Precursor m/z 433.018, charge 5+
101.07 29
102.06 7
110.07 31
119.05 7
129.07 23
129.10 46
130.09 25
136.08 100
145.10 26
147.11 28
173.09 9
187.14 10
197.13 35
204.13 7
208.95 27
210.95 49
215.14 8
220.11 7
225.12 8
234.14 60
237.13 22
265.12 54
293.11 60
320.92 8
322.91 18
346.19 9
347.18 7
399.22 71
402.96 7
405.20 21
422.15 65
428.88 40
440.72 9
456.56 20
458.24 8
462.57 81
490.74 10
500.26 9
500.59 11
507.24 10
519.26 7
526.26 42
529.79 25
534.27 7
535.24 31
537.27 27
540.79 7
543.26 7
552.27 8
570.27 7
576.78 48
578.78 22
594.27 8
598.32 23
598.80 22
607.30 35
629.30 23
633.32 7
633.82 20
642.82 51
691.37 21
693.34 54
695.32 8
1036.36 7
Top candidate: YEELQITAGRHGDSVRN[+0.9840]SK
Reliability: secure, 99%
Modified residues: deamidation on N17
Cleavages seen: 10 of 18
Protein match: Keratin, type II cytoskeletal 1 (KRT1, P04264)
Location: 377-395
Species: Homo sapiens
Precursor neutral mass: 2160.054 Da
Explained peaks: 147.11 [y1 +K]; 234.14 [y2 +S]; 691.37 [y6]; 346.19 [y6(2+)]; 607.30 [y11(2+)]; 405.20 [y11(3+)]; 642.82 [y12(2+) +A]; 428.88 [y12(3+)]; 693.34 [y13(2+) +T]; 462.57 [y13(3+)]; 500.26 [y14(3+) +I]; 293.11 [b2 +YE]; 422.15 [b3 +E]; 535.24 [b4 +L]; 129.10 [y1-18]; 130.09 [y1-17]; 633.82 [y12-18(2+)]; 265.12 [a2]; 507.24 [a4]; 129.07 [AG internal]; 145.10 [TA-28 internal]; 173.09 [TA internal]; 187.14 [IT-28 internal]; 197.13 [IT-18 internal]; 215.14 [IT internal]; 458.24 [DSVR internal]; 101.07 [immonium Q]; 102.06 [immonium E]; 110.07 [immonium H]; 136.08 [immonium Y]; 500.59 [y14(3+) isotope]

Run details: Origin (species): Homo sapiens. Sample conditions: method: Q Exactive, LC-MS/MS. The enzyme used for digestion was trypsin. Fragmented by HCD.